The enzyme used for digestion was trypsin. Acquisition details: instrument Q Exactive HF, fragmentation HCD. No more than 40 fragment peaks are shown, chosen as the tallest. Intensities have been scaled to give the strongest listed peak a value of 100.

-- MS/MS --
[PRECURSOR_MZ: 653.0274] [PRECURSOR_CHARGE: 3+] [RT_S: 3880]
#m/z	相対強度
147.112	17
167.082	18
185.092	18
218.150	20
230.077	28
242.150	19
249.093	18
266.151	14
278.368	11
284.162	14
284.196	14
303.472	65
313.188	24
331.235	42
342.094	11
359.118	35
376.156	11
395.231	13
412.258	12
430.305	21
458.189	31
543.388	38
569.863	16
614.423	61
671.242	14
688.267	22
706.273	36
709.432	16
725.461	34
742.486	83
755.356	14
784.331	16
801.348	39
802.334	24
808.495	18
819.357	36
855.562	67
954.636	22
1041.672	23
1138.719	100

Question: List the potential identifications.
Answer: DNEVM(ox)TLPSVLQALVLAK, secure, 99%

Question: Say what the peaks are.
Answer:
147.11: y1
167.08: int PS-H2O
185.09: int PS
218.15: y2
230.08: b2
242.15: int LQ
249.09: int M(ox)T
266.15: int PSV-H2O
284.16: int PSV
284.20: int ALV
313.19: int LQA
331.24: y3
342.09: b3-NH3
359.12: b3
376.16: int EVM(ox)
412.26: int VLQA
430.31: y4
458.19: b4
543.39: y5
569.86: y11^2+
614.42: y6
688.27: b6-H2O
706.27: b6
725.46: y7-NH3
742.49: y7
755.36: b7-CH4SO
801.35: b7-H2O
802.33: b7-NH3
819.36: b7
855.56: y8
954.64: y9
1041.67: y10
1138.72: y11

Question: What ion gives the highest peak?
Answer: m/z 1138.719 is labelled y11, which refers to the last 11 residues (PSVLQALVLAK), charge 1+.